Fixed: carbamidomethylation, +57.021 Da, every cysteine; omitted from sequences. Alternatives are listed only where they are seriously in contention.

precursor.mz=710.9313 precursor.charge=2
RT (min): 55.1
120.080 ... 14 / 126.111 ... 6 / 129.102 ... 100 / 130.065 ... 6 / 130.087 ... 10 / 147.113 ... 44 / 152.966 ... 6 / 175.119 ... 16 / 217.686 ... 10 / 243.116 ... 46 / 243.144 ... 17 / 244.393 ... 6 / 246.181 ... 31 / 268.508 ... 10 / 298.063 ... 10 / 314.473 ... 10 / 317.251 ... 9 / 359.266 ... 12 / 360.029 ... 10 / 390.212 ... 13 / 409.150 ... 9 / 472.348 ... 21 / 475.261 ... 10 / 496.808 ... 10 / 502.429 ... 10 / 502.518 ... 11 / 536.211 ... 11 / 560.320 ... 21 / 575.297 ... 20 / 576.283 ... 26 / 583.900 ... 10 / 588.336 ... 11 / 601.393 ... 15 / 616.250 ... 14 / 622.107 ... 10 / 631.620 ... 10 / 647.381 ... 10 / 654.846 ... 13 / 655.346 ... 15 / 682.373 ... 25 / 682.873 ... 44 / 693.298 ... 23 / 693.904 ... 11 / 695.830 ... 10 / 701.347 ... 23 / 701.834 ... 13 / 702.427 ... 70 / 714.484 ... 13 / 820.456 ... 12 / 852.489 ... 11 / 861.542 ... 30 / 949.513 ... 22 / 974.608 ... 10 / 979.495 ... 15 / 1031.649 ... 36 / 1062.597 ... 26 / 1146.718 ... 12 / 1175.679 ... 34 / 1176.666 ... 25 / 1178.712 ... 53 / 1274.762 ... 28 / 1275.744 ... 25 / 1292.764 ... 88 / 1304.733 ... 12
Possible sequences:
1. KNFGLFLEILVK | firm, 99%
Modified residues: none
Elemental formula: C70H113N15O16
Theoretical neutral mass: 1419.8490 Da
Observed mass: 1419.848 Da
What each peak is:
- imm(F), 120.080
- y1-H2O, 129.102
- y1-NH3, 130.087
- y1, 147.113
- b2, 243.144
- y2, 246.181
- y3, 359.266
- b3, 390.212
- y4, 472.348
- b8^2, 475.261
- b5, 560.320
- b10^2, 588.336
- y5, 601.393
- prec-NH3^2, 702.427
- y6, 714.484
- b7, 820.456
- y7, 861.542
- b8, 949.513
- y9, 1031.649
- b9, 1062.597
- b10, 1175.679
- y10, 1178.712
- b11, 1274.762
- y11-NH3, 1275.744
- y11, 1292.764

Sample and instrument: The sample: run type: standard. Frag. method: HCD. The sample consists of synthetic peptides.